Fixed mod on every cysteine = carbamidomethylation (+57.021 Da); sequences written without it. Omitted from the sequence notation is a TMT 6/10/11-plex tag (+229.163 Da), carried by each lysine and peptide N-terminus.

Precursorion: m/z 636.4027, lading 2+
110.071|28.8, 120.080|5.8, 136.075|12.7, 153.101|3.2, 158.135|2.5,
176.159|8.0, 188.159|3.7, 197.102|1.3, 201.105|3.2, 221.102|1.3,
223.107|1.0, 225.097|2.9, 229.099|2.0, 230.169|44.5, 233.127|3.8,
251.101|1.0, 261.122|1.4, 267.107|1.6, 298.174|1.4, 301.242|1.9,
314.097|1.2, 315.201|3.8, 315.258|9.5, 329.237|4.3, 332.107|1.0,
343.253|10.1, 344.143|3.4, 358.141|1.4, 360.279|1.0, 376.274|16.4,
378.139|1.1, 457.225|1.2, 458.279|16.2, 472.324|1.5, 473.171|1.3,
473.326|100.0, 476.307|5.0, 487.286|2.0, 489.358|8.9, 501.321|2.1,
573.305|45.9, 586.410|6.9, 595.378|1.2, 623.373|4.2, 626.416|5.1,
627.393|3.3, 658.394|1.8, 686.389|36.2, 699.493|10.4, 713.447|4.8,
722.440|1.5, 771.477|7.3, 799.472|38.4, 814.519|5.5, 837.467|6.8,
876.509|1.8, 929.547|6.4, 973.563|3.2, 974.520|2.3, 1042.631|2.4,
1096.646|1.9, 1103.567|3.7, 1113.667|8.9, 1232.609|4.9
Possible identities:
1. IDDLIPK	99%
PTMs: only the fixed ones; Molecular formula: C53[13C]8H104N10[15N]2O16; Calculated monoisotopic mass: 1270.7902 Da; Precursor error: +0.5 ppm; Intensity explained: 68%; Bonds covered: 6 of 6; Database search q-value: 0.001
Peaks accounted for: 473.326 = y2; 573.305 = b3; 230.169 = intact tag; 799.472 = b5; 686.389 = b4; 376.274 = y1; 458.279 = b2; 699.493 = y4; 343.253 = b1; 315.258 = a1; 771.477 = a5; 586.410 = y3; 929.547 = y6; 814.519 = y5; 344.143 = internal DDL; 627.393 = prec-H2O 2+; 658.394 = a4; 457.225 = internal DDLI

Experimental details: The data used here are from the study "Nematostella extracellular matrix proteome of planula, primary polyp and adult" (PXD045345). Sample source (organism): Nematostella vectensis. The sample: material: decellularized mesoglea (extracellular matrix). The protease used was trypsin. What were the spectra measured on? Q Exactive.